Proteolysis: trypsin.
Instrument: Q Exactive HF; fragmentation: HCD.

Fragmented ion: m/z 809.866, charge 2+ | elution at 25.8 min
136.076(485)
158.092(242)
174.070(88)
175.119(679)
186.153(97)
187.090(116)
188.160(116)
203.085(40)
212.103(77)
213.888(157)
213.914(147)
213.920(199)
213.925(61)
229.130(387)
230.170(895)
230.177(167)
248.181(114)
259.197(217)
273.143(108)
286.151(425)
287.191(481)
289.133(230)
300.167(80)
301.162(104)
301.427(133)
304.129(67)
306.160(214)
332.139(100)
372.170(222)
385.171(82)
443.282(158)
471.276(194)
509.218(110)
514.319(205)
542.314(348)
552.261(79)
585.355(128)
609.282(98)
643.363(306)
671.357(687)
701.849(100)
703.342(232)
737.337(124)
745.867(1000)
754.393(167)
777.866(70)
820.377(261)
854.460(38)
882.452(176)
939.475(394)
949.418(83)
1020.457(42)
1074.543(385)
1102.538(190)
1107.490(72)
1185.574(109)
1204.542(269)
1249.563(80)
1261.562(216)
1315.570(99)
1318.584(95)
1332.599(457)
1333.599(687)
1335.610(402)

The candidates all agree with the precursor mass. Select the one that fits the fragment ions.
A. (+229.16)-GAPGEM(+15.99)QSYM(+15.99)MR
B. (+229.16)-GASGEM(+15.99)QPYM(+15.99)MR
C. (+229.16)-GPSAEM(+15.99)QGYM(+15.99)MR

C, i.e. (+229.16)-GPSAEM(+15.99)QGYM(+15.99)MR. The counts of b and y ions that match are 3 for A, 3 for B and 6 for C.

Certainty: 98%
Peaks accounted for:
- 136.076: imm(Y)
- 158.092: y1-NH3
- 175.119: y1
- 230.170: tag ion
- 259.197: a1
- 287.191: b1
- 289.133: y2-NH3
- 306.160: y2
- 385.171: int PSAE
- 443.282: a3
- 471.276: b3
- 514.319: a4
- 542.314: b4
- 552.261: y4-CH4SO
- 609.282: y5-CH4SO
- 643.363: a5
- 671.357: b5
- 737.337: y6-CH4SO
- 754.393: b6-CH4SO
- 777.866: p-CH4SO^2
- 882.452: b7-CH4SO
- 939.475: b8-CH4SO
- 1102.538: b9-CH4SO